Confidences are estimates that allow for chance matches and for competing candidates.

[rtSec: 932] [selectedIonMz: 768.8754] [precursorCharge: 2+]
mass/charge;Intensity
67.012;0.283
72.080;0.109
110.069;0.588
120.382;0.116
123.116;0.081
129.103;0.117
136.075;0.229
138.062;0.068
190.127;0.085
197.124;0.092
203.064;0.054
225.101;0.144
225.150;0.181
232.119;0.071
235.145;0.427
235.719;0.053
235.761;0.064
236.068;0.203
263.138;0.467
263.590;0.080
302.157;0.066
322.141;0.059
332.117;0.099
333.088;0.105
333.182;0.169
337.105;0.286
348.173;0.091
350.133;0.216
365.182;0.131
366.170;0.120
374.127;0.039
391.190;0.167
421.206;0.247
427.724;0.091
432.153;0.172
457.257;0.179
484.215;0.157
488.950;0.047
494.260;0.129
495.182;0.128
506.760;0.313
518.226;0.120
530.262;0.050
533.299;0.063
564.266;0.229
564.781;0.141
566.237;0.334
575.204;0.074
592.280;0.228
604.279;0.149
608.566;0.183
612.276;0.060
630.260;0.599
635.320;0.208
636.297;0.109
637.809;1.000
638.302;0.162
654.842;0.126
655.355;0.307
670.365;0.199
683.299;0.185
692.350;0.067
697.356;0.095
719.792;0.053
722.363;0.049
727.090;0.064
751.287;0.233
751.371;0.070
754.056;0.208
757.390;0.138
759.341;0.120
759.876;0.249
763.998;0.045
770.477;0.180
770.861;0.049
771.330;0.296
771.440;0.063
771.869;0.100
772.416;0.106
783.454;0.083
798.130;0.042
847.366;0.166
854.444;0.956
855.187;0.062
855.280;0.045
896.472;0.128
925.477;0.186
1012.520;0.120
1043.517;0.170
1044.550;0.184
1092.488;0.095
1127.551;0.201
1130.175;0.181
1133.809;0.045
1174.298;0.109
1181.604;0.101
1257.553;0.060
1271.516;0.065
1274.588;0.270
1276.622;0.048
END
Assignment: YVFDSAPSHSISAR
P(correct): 0.99
Other candidates: none
Mods: none
Precursor mass error: -0.4 ppm
Explained intensity: 39%
Species: Equus caballus
Measured neutral mass: 1535.736 Da
Annotation: 72.080 imm V, 110.069 imm H, 136.075 imm Y, 235.145 a2, 263.138 b2, 333.182 y3, 350.133 int(FDS), 427.724 y8(2+), 506.760 y10(2+), 533.299 y5, 564.266 y11(2+), 612.276 b5, 637.809 y12(2+), 670.365 y6, 683.299 b6, 757.390 y7, 759.876 precursor-H2O(2+), 854.444 y8, 925.477 y9, 1012.520 y10, 1127.551 y11, 1257.553 y12-NH3, 1274.588 y12

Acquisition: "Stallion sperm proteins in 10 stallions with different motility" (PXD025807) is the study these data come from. The sample was taken from Equus caballus. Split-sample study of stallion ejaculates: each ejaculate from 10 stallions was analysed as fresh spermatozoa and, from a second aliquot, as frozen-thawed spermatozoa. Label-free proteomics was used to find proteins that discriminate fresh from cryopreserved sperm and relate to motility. Sample conditions: material: spermatozoa; method: reversed-phase UHPLC, positive ESI, Q-TOF, auto MS/MS, label-free. The digest was prepared with trypsin. Fragmentation by CID.